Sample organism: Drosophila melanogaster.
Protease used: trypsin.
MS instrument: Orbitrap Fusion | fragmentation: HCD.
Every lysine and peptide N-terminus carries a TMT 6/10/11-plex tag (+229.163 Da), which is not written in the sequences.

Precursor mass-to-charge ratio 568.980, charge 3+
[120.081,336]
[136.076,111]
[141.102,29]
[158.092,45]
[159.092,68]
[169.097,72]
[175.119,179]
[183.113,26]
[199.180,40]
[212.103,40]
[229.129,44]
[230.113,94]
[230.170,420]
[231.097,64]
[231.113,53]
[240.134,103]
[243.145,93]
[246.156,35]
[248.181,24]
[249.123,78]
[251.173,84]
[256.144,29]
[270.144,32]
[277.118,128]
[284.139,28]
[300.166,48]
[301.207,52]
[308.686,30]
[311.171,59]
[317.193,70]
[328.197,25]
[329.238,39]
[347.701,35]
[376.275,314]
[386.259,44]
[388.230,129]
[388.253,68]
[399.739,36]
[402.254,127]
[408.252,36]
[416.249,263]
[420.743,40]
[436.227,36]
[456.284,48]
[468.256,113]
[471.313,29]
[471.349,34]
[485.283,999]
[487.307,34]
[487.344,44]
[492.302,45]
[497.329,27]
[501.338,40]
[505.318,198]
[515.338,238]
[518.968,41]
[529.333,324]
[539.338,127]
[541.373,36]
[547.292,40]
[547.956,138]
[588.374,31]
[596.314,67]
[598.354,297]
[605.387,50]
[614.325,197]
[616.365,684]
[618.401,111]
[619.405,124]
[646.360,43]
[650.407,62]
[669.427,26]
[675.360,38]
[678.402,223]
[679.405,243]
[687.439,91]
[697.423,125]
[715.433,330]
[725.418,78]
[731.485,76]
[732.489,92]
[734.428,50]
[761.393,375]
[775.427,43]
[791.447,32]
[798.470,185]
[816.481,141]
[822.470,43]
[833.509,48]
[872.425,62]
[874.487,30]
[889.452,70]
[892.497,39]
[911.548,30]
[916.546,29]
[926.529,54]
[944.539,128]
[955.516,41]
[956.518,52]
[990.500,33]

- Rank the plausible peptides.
  WISVTQFEPAAAR
How sure: very strong
Competing matches: -

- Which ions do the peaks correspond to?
  485.283 [y5] | 616.365 [b3] | 230.170 [intact tag] | 761.393 [y7] | 120.081 [immonium F] | 715.433 [b4] | 529.333 [b2] | 598.354 [b3-H2O] | 416.249 [b1] | 614.325 [y6] | 798.470 [b5-H2O] | 175.119 [y1] | 816.481 [b5] | 388.230 [y4] | 277.118 [int(FE)] | 944.539 [b6] | 697.423 [b4-H2O] | 468.256 [y5-NH3] | 240.134 [int(PAA)] | 230.113 [int(TQ)] | 243.145 [y5^2] | 687.439 [a4] | 249.123 [int(FE-CO)] | 169.097 [int(PA)] | 317.193 [y3] | 889.452 [y8] | 388.253 [a1] | 159.092 [immonium W] | 596.314 [y6-H2O] | 872.425 [y8-NH3] | 311.171 [int(PAAA)] | 926.529 [b6-H2O] | 300.166 [y3-NH3] | 158.092 [y1-NH3] | 229.129 [y2-NH3] | 501.338 [a2] | 212.103 [int(TQ-H2O)] | 436.227 [y8-H2O^2] | 246.156 [y2] | 990.500 [y9] | 588.374 [a3] | 141.102 [int(PA-CO)] | 916.546 [a6]